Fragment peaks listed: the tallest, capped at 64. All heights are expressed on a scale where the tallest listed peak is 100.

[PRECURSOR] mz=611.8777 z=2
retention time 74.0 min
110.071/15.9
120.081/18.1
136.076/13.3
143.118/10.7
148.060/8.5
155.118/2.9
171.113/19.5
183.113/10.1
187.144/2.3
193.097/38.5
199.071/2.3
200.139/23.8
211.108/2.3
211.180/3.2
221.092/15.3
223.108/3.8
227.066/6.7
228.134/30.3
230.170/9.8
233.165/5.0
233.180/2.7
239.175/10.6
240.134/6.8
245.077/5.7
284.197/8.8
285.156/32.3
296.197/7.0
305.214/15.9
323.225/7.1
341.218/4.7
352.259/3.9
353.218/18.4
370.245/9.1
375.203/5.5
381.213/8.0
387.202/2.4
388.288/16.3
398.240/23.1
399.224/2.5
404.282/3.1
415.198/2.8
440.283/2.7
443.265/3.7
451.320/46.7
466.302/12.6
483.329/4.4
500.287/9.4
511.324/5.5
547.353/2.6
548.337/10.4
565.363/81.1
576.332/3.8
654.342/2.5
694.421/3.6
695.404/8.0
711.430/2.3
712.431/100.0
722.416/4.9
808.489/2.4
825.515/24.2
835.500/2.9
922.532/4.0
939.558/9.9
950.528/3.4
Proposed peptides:
1. IGLNLFNK(tmtpro) [secure]
Chemical formula: C51[13C]7H96N12[15N]2O14
Theoretical neutral mass: 1221.7406 Da
Bonds covered: 6 of 7
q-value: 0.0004
Precursor neutral mass: 1221.741 Da
Identified fragments:
m/z 451.320: y1
m/z 565.363: y2
m/z 712.431: y3
m/z 825.515: y4
m/z 939.558: y5
m/z 171.113: b2
m/z 284.197: b3
m/z 398.240: b4
m/z 511.324: b5
m/z 547.353: y2-H2O
m/z 548.337: y2-NH3
m/z 694.421: y3-H2O
m/z 695.404: y3-NH3
m/z 808.489: y4-NH3
m/z 922.532: y5-NH3
m/z 381.213: b4-NH3
m/z 143.118: a2
m/z 370.245: a4
m/z 483.329: a5
m/z 200.139: int LN-CO
m/z 228.134: int LN
m/z 285.156: int GLN
m/z 341.218: int LNL
m/z 375.203: int NLF
m/z 120.081: immonium F
m/z 305.214: tag ion

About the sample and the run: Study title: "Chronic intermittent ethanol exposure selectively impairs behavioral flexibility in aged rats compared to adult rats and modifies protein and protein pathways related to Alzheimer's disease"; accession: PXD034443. The sample derives from Rattus norvegicus. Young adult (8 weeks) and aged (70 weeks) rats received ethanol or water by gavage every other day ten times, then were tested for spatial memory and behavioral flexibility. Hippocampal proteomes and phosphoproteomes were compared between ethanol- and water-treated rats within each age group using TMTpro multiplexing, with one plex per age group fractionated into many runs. Experimental condition: material: hippocampus; time: young adult (8 weeks old at start); tmt mix: ethanol gavage and water gavage rats; fraction: 17. For digestion, trypsin was used. MS instrument: Q Exactive HF.